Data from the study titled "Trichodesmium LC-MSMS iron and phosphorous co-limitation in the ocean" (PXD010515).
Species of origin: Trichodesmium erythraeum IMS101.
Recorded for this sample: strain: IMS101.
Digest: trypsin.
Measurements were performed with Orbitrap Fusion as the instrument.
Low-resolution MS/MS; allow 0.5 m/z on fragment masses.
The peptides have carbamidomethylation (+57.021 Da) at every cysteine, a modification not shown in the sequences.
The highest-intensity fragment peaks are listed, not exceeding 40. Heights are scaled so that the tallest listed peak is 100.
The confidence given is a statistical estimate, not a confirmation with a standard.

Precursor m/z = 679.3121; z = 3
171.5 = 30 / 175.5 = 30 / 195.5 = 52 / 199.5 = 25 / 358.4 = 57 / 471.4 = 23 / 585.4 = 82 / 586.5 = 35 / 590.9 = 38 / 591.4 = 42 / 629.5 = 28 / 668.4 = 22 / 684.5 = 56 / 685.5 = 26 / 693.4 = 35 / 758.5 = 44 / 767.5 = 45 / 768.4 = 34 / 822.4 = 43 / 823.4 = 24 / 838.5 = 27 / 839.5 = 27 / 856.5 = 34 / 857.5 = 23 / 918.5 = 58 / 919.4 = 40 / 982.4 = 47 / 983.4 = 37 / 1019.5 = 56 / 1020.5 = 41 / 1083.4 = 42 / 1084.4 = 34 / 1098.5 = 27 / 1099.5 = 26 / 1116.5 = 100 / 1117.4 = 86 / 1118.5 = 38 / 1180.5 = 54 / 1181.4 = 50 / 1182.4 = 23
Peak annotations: 358.4 [b3], 471.4 [b4], 585.4 [b5], 586.5 [b5+i], 590.9 [y9^2], 684.5 [b6], 685.5 [b6+i], 693.4 [y5], 767.5 [b7-H2O], 822.4 [y6], 823.4 [y6+i], 838.5 [b8-H2O], 839.5 [b8-NH3 or y14^2], 856.5 [b8], 857.5 [b8+i], 982.4 [y7], 983.4 [y7+i], 1083.4 [y8], 1084.4 [y8+i], 1180.5 [y9], 1181.4 [y9+i]
Suggested sequence: GHYLNVTAPTCEEM[Oxidation]LER, probability 0.99
PTMs: oxidation on M14
Formula: C85H134N24O30S2
Theoretical neutral mass: 2034.9139 Da
Mass error: +0.3 ppm
Backbone bonds with an ion: 9 of 16
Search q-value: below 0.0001
Observed mass: 2034.914 Da